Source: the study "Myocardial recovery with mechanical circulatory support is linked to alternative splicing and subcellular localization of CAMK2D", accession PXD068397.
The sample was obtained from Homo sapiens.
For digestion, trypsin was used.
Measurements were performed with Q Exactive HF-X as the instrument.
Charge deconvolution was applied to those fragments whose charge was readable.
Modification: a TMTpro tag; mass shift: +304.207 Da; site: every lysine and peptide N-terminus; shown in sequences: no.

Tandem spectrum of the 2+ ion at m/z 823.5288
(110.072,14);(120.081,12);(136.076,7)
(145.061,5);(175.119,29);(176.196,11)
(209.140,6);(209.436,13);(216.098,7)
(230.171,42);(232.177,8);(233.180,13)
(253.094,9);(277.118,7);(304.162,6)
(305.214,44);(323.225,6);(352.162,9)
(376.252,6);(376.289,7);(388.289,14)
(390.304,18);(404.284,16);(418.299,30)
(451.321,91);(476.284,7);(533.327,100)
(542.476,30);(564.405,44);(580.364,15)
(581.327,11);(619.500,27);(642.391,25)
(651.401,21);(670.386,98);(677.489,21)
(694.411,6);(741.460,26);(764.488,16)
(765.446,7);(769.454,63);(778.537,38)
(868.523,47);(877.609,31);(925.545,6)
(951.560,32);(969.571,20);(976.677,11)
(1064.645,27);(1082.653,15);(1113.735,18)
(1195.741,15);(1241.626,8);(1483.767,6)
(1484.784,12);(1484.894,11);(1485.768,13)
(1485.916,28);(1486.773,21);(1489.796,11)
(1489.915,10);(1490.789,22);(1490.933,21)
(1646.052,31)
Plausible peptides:
1) LDHVVTIIK, probability 0.99
Modified residues: only the fixed ones | Calculated mass: 1645.0424 Da | Precursor mass error: +0.4 ppm | Cleavages seen: 8 of 8 | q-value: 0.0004 | Species: Homo sapiens | Neutral mass: 1645.043 Da | Stretches of unproven order: none
Labelled peaks: 110.072 [imm. H], 253.094 [internal-DH], 305.214 [cleaved tag], 352.162 [internal-DHV], 390.304 [a1+], 418.299 [b1+], 451.321 [y1+], 476.284 [b6-H2O++], 533.327 [b2+], 564.405 [y2+], 642.391 [a3+], 670.386 [b3+], 677.489 [y3+], 741.460 [a4+], 769.454 [b4+], 778.537 [y4+], 868.523 [b5+], 877.609 [y5+], 951.560 [b6-H2O+], 969.571 [b6+], 976.677 [y6+], 1064.645 [b7-H2O+], 1082.653 [b7+], 1113.735 [y7+], 1195.741 [b8+], 1646.052 [precursor+]